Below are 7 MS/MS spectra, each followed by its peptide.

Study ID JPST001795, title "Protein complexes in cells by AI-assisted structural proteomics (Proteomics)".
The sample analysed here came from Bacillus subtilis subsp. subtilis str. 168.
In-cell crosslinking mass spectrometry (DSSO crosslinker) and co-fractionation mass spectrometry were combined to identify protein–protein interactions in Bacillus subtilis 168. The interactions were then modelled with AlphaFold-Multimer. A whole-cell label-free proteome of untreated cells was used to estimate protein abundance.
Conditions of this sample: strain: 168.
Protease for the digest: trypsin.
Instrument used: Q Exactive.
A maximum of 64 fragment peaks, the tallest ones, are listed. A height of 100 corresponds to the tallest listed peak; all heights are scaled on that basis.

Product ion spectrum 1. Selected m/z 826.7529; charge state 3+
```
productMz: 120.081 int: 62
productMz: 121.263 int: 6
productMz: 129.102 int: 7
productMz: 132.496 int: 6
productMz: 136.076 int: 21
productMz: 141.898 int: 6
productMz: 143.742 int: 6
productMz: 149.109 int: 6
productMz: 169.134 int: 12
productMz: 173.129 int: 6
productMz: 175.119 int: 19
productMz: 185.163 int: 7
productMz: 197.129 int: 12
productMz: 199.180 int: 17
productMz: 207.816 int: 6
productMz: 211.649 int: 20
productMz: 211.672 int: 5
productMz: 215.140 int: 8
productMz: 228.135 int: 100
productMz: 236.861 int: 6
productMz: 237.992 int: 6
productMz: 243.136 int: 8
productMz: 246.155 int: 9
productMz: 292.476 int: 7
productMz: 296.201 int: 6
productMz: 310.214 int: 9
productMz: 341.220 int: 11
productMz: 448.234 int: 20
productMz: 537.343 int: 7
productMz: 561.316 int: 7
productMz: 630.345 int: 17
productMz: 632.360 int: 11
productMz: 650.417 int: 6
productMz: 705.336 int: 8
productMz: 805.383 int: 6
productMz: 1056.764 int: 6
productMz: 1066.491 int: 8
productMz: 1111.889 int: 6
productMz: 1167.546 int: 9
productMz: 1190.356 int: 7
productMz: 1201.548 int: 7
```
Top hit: LNIPVISAGMDTVTESAM[+15.9949]AIAMAR
Probability: 90%
Not ruled out: none found
Monoisotopic mass: 2477.2328 Da | Precursor error: +1.6 ppm | Cleavages seen: 11 of 23 | Organism: Bacillus subtilis | Residues whose order the peaks leave open: L1-N2, P4-V5, S7-V13, E15-M18, A21-M22
Marked peaks: y1 +R = 175.12, y2 +A = 246.16, y4 +AM = 448.23, y5 +I = 561.32, y6 +A = 632.36, y10 = 1066.49, y11 +T = 1167.55, b2 +LN = 228.14, b3 +I = 341.22, b5 +PV = 537.34, b6 +I = 650.42, internal-IPV = 310.21

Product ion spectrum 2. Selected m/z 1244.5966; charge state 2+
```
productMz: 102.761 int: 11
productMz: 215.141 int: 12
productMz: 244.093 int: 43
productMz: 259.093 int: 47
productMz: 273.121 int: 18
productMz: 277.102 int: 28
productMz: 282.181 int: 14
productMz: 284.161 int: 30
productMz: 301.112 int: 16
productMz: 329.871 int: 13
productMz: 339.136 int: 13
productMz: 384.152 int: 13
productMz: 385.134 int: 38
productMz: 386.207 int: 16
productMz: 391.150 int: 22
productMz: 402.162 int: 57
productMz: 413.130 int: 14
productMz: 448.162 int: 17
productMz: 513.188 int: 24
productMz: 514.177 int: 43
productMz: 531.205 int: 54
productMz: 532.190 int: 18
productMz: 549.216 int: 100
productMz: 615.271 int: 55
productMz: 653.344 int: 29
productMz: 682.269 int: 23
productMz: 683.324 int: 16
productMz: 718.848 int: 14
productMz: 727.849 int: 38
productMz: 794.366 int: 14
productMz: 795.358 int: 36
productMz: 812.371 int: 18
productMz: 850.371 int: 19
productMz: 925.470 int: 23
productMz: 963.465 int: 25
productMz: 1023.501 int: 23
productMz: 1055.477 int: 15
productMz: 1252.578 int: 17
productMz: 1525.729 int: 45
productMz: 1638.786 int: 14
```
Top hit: QGTDEPALLEESIAALTSLTGNEE
Probability: 90%
Not ruled out: none found
Monoisotopic mass: 2487.1864 Da | Precursor error: -3.1 ppm | Cleavages seen: 10 of 23 | Organism: Bacillus subtilis | Residues whose order the peaks leave open: Q1-D4, P6-L8, E10-A15, T17-L19
Marked peaks: y2 +EE = 277.10, y3 +N = 391.15, y4 +G = 448.16, y5 +T = 549.22, y8 +TSL = 850.37, y9 +L = 963.47, b4 = 402.16, b5 +E = 531.21, b8 +PAL = 812.37, b9 +L = 925.47, b15 = 1525.73, y2-H2O = 259.09, y5-NH3 = 532.19, b4-H2O = 384.15, b4-NH3 = 385.13, b5-H2O = 513.19, b5-NH3 = 514.18, b7-NH3 = 682.27, b8-H2O = 794.37, b8-NH3 = 795.36, b12-H2O = 1252.58, internal-LT = 215.14, internal-NE = 244.09, internal-TGN = 273.12, internal-PAL = 282.18, internal-GNE = 301.11, internal-LTGN = 386.21

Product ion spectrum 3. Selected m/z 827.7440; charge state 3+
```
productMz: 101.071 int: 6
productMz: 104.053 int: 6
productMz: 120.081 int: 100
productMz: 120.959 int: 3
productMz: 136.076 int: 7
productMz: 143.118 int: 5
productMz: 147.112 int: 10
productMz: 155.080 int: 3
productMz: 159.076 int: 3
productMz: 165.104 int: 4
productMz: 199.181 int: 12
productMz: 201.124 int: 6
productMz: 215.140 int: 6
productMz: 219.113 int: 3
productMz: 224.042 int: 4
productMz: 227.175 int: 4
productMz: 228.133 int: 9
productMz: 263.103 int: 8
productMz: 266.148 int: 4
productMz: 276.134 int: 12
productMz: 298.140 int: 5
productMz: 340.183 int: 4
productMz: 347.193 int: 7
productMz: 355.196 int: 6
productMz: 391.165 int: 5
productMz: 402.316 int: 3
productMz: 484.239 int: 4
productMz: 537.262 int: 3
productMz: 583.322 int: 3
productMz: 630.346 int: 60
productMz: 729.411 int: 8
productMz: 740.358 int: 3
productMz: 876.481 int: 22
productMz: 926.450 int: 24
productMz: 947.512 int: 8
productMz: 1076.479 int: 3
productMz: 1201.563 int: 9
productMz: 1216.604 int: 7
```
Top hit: APELTLDGEFQFDAAFVPSVAEK
Probability: 90%
Not ruled out: none found
Monoisotopic mass: 2480.2111 Da | Precursor error: -0.4 ppm | Cleavages seen: 9 of 22 | Organism: Bacillus subtilis | Residues whose order the peaks leave open: A1-E3, L4-E9, F10-Q11, F12-A14, P18-V20, A21-E22
Marked peaks: y1 +K = 147.11, y3 +AE = 347.19, y6 +PSV = 630.35, y7 +V = 729.41, y8 +F = 876.48, y9 +A = 947.51, b3 +APE = 298.14, b9 = 926.45, b11 +FQ = 1201.56, internal-LT = 215.14, internal-AF = 219.11, internal-FD = 263.10, internal-FQ = 276.13, internal-PEL = 340.18, internal-PSVA = 355.20, internal-PSVAE = 484.24, Imm-Q = 101.07, Imm-F = 120.08

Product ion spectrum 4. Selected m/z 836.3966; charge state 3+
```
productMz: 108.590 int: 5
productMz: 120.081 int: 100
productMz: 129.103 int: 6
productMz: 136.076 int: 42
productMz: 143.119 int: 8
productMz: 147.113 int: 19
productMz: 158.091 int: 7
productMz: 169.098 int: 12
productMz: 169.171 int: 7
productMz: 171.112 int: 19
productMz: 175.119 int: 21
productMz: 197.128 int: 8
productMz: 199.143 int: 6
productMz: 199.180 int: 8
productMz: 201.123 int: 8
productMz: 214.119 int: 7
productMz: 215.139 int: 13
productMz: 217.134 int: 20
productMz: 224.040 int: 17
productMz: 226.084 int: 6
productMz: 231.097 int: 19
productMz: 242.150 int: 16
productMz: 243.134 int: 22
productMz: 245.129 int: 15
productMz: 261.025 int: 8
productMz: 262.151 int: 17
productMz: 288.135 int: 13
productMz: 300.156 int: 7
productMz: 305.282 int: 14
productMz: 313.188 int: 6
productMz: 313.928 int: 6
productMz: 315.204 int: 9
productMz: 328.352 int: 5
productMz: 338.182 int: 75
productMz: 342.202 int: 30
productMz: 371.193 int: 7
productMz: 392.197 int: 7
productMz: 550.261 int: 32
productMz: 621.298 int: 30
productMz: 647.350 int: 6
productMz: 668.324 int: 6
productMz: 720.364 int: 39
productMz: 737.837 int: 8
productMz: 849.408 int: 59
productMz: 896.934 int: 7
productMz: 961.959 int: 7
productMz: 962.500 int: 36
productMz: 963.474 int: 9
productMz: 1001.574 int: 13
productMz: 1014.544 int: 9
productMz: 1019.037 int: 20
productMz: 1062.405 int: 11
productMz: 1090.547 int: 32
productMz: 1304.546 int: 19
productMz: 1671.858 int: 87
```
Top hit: WSEGNMEDLIELGAIEVAPDYR
Probability: 90%
Not ruled out: none found
Monoisotopic mass: 2506.1686 Da | Precursor error: -0.3 ppm | Cleavages seen: 10 of 21 | Organism: Bacillus subtilis | Residues whose order the peaks leave open: W1-L9, I10-E11, G13-A14, P19-D20
Marked peaks: y1 +R = 175.12, y2 +Y = 338.18, y4 +PD = 550.26, y5 +A = 621.30, y6 +V = 720.36, y7 +E = 849.41, y8 +I = 962.50, y10 +GA = 1090.55, b9 = 1062.41, b11 +IE = 1304.55, y1-NH3 = 158.09, internal-LGA = 242.15, internal-ELG = 300.16, internal-DLI = 342.20, internal-ELGA = 371.19, Imm-Y = 136.08

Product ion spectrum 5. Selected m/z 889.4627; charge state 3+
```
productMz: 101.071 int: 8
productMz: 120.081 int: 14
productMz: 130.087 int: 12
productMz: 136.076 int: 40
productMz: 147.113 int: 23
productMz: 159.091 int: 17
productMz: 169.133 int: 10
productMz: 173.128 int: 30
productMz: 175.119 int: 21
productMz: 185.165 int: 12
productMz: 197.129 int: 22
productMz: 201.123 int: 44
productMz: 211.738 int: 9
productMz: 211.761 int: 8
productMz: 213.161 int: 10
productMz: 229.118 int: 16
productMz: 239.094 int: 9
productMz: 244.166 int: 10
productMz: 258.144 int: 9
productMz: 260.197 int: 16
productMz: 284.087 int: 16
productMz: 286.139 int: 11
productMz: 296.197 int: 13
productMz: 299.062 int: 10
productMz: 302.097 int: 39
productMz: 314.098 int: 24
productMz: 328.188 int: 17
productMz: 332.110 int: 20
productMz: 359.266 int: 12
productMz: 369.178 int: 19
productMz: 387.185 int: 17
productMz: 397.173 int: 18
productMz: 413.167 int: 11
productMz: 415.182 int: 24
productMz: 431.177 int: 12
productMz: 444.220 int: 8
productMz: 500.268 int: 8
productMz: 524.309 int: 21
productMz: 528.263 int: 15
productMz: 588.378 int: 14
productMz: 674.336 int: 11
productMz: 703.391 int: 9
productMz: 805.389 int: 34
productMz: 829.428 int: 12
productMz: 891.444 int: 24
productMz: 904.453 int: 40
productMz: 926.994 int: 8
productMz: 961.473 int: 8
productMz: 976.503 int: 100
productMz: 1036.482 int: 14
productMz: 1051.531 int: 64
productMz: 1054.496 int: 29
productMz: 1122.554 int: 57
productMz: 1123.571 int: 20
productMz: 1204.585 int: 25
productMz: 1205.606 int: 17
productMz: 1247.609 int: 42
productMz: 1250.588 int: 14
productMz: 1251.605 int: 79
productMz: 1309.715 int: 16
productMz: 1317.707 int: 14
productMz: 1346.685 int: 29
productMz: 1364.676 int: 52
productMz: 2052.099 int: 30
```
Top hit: TVGWFTAQYPVVLDISDADASAVIK
Probability: 99%
Not ruled out: none found
Monoisotopic mass: 2665.3639 Da | Precursor error: +0.9 ppm | Cleavages seen: 13 of 24 | Organism: Bacillus subtilis | Residues whose order the peaks leave open: T1-V2, F5-Q8, P10-V12, D14-I15, S16-A18, A20-A22
Marked peaks: y1 +K = 147.11, y2 +I = 260.20, y3 +V = 359.27, y6 +ASA = 588.38, y7 +D = 703.39, y10 +SDA = 976.50, y12 +DI = 1204.59, y13 +L = 1317.71, b2 +TV = 201.12, b3 +G = 258.14, b4 +W = 444.22, b8 = 891.44, b9 +Y = 1054.50, y1-NH3 = 130.09, b6-H2O = 674.34, b9-H2O = 1036.48, a2 = 173.13, internal-PVV = 296.20, internal-DAD = 302.10, internal-VLD = 328.19, internal-ISDA = 387.19, internal-DISD = 431.18, internal-PVVLD = 524.31, Imm-Q = 101.07, Imm-F = 120.08, Imm-Y = 136.08, Imm-W = 159.09

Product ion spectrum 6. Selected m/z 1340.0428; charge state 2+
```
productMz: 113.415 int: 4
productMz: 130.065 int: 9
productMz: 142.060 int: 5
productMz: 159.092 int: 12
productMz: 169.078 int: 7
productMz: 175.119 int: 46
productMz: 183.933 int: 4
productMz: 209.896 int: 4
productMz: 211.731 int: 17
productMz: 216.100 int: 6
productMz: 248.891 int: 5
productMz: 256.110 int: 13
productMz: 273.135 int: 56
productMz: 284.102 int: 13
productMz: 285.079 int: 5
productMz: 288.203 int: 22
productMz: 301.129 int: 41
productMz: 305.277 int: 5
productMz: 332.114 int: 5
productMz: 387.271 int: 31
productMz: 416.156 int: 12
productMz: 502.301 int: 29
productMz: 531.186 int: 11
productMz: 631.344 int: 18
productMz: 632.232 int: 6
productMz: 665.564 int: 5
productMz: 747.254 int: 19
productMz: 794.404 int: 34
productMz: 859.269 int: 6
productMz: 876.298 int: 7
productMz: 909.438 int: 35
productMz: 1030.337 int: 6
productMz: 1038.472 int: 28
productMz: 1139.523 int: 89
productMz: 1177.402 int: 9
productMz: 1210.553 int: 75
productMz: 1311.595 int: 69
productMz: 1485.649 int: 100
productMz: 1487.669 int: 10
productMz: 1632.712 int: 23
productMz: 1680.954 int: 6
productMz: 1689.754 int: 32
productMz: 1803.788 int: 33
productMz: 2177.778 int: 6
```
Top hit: NWDDTDENGFC[+71.0371]TATEDYEDVIR
Probability: 90%
Not ruled out: none found
Organism: Bacillus subtilis
Marked peaks: y1 +R = 175.12, y2 +I = 288.20, y3 +V = 387.27, y4 +D = 502.30, y5 +E = 631.34, y6 +Y = 794.40, y7 +D = 909.44, y8 +E = 1038.47, y9 +T = 1139.52, y10 +A = 1210.55, y11 +T = 1311.60, y12 +C[+71.0371] = 1485.65, y13 +F = 1632.71, y14 +G = 1689.75, y15 +N = 1803.79, b2 +NW = 301.13, b3 +D = 416.16, b4 +D = 531.19, b5 +T = 632.23, b6 +D = 747.25, b7 +E = 876.30, b18 = 2177.78, b2-NH3 = 284.10, b7-NH3 = 859.27, b9-NH3 = 1030.34, b10-NH3 = 1177.40, a2 = 273.14, Imm-W = 159.09

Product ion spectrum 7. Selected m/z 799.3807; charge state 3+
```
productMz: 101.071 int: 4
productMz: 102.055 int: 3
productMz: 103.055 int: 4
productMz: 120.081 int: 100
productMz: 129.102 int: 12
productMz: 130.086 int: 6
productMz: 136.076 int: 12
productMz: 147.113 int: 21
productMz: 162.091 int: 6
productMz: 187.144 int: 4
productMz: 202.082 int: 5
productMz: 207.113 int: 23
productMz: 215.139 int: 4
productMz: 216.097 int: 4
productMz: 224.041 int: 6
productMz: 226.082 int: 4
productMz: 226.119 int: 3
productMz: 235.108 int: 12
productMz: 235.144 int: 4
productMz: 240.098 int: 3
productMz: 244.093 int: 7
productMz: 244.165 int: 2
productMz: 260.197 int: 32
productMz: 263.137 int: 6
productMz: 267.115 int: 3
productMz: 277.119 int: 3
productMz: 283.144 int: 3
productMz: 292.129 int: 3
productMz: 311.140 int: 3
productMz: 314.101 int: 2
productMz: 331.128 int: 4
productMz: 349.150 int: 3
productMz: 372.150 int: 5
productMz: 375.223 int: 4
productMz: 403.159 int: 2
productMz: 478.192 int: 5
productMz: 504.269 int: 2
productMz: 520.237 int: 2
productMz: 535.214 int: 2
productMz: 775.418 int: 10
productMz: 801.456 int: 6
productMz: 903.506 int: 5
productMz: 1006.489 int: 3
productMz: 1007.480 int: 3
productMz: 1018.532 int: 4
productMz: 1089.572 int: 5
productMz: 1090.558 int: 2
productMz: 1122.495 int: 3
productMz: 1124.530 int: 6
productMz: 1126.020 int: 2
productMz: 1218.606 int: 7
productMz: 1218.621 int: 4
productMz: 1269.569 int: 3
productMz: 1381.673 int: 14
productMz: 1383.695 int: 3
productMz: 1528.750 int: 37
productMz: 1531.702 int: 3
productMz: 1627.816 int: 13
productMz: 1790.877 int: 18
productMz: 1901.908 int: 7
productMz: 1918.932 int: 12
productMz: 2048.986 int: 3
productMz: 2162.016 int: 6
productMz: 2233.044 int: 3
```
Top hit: FSNEQYVFYEADKGTLEDIK
Probability: 99%
Not ruled out: none found
Monoisotopic mass: 2395.1220 Da | Precursor error: -0.7 ppm | Cleavages seen: 16 of 19 | Organism: Bacillus subtilis | Residues whose order the peaks leave open: F1-S2, G14-L16
Marked peaks: y1 +K = 147.11, y2 +I = 260.20, y3 +D = 375.22, y4 +E = 504.27, y7 +GTL = 775.42, y8 +K = 903.51, y9 +D = 1018.53, y10 +A = 1089.57, y11 +E = 1218.62, y12 +Y = 1381.67, y13 +F = 1528.75, y14 +V = 1627.82, y15 +Y = 1790.88, y16 +Q = 1918.93, y18 +NE = 2162.02, b2 +FS = 235.11, b3 +N = 349.15, b4 +E = 478.19, y1-H2O = 129.10, y1-NH3 = 130.09, y16-NH3 = 1901.91, a2 = 207.11, internal-TL-CO = 187.14, internal-SN = 202.08, internal-TL = 215.14, internal-NE-CO = 216.10, internal-NE-H2O = 226.08, internal-YV-CO = 235.14, internal-NE = 244.09, internal-YV = 263.14, internal-FY-CO = 283.14, internal-QY = 292.13, internal-FY = 311.14, internal-NEQ = 372.15, internal-EQYV = 520.24, internal-NEQY = 535.21, Imm-Q = 101.07, Imm-E = 102.06, Imm-F = 120.08, Imm-Y = 136.08